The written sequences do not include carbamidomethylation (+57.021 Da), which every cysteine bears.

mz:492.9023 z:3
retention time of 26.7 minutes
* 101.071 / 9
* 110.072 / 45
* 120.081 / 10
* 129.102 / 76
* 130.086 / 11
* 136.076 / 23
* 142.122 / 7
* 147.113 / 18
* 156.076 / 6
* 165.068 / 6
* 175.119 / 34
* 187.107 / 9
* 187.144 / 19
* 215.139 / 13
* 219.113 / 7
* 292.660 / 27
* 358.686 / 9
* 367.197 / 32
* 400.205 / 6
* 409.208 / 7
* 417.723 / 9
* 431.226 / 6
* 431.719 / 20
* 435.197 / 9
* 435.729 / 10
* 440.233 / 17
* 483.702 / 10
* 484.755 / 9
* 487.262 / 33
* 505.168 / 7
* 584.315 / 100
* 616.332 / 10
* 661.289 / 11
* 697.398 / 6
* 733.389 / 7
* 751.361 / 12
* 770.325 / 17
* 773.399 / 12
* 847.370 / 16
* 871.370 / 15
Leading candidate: M[Oxidation]QNDM[Oxidation]KLPPSQR (90%)
Modifications: oxidation on M1 and oxidation on M5; Precursor error: -0.7 ppm; Bond coverage: 5 of 11; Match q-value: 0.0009; Protein match: Mitochondrial dicarboxylate carrier (Slc25a10, Q9QZD8); Location: 126-137; Observed mass: 1475.685 Da
Annotated peaks: 584.315 y5; 175.119 y1; 487.262 y4; 292.660 y5++; 101.071 immonium Q; 505.168 b4; 697.398 y6

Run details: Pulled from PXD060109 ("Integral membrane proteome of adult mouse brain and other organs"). Species: Mus musculus. Sample conditions: genotype: wild type; material: kidney; extract: integral membrane fraction (carbonate-extracted); time: adult. enzyme=trypsin.